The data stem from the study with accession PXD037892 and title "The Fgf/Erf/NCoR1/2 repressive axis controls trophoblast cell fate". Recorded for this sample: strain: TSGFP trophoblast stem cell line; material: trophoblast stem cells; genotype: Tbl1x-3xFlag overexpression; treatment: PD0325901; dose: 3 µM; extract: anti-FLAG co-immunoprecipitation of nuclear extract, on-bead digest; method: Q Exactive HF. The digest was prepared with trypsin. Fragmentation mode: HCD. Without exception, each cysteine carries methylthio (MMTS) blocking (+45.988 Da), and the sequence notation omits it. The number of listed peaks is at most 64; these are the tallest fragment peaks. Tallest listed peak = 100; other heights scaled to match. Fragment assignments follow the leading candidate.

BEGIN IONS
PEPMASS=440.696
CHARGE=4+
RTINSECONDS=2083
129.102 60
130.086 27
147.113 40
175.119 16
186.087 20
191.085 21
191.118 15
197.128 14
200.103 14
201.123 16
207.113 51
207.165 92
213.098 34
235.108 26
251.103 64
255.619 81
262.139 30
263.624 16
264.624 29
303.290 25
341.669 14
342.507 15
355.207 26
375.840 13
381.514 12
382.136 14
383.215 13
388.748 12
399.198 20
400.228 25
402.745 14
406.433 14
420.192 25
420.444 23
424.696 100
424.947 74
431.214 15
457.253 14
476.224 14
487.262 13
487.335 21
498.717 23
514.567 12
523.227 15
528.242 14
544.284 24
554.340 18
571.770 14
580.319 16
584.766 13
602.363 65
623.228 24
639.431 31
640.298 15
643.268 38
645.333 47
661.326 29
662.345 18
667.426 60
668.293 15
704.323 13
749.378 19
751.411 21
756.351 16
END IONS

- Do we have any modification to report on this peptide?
  Yes (oxidation on M1).

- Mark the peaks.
  147.113 -> y1+ +K | 262.139 -> y2+ +D | 399.198 -> y3+ +H | 200.103 -> y3++ | 528.242 -> y4+ +E | 264.624 -> y4++ | 643.268 -> y5+ +D | 756.351 -> y6+ +L | 571.770 -> y9++ +KEE | 381.514 -> y9+++ | 640.298 -> y10++ +H | 476.224 -> y11+++ +F | 514.567 -> y12+++ +D | 129.102 -> y1-H2O+ | 130.086 -> y1-NH3+ | 255.619 -> y4-H2O++ | 498.717 -> y8-H2O++ | 191.085 -> a2+ | 424.696 -> prec-CH4SO++++ | 382.136 -> int DEH | 424.947 -> prec-CH4SO++++ M+1

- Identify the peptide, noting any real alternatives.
  1) M(ox)ADFHKEELDEHDK | 99%

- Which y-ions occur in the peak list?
  y1, y2, y3, y4, y5, y6, y9, y10, y11 and y12.

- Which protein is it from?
  Thyroid hormone receptor-associated protein 3 (Thrap3, Q569Z6), residues 419 to 432.

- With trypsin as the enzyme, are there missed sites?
  1 missed, following K6.